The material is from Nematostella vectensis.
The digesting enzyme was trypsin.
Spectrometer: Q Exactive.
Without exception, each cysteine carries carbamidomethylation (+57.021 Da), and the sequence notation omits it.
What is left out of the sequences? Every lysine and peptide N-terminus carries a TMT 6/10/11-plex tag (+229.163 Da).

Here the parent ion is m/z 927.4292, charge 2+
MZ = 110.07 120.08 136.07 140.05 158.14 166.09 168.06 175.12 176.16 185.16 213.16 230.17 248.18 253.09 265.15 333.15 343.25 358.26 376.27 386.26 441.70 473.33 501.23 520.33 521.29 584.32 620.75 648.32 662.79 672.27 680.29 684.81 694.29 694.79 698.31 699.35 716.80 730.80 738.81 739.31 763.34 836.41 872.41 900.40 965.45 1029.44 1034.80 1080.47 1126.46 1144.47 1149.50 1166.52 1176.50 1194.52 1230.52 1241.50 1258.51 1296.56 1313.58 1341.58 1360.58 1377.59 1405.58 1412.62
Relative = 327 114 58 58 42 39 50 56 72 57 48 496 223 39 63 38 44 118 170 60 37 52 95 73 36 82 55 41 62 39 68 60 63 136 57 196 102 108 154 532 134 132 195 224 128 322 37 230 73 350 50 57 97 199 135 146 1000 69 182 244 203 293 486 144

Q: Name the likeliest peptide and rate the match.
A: GVM(ox)DDHEDNFAIVF 99%

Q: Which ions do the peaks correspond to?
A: [(110.07, "imm. H"), (120.08, "imm. F"), (166.09, "y1"), (185.16, "internal-IV-CO"), (213.16, "internal-IV"), (230.17, "intact tag"), (253.09, "internal-DH"), (265.15, "y2"), (333.15, "internal-NFA"), (358.26, "a2"), (386.26, "b2"), (584.32, "b4-CH4SO"), (620.75, "b9-H2O++"), (648.32, "b4"), (694.29, "b10-H2O++"), (699.35, "b5-CH4SO"), (738.81, "b11++"), (763.34, "b5"), (836.41, "b6-CH4SO"), (872.41, "a6"), (900.40, "b6"), (965.45, "b7-CH4SO"), (1029.44, "b7"), (1080.47, "b8-CH4SO"), (1126.46, "b8-H2O"), (1144.47, "b8"), (1194.52, "b9-CH4SO"), (1230.52, "a9"), (1258.51, "b9"), (1341.58, "b10-CH4SO"), (1377.59, "a10"), (1405.58, "b10"), (1412.62, "b11-CH4SO")]

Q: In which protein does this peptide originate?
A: Vacuolar proton pump subunit B (NEMVEDRAFT_v1g99968, A7S0L1), residues 199 to 212.

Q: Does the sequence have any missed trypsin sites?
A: Missed sites: 0.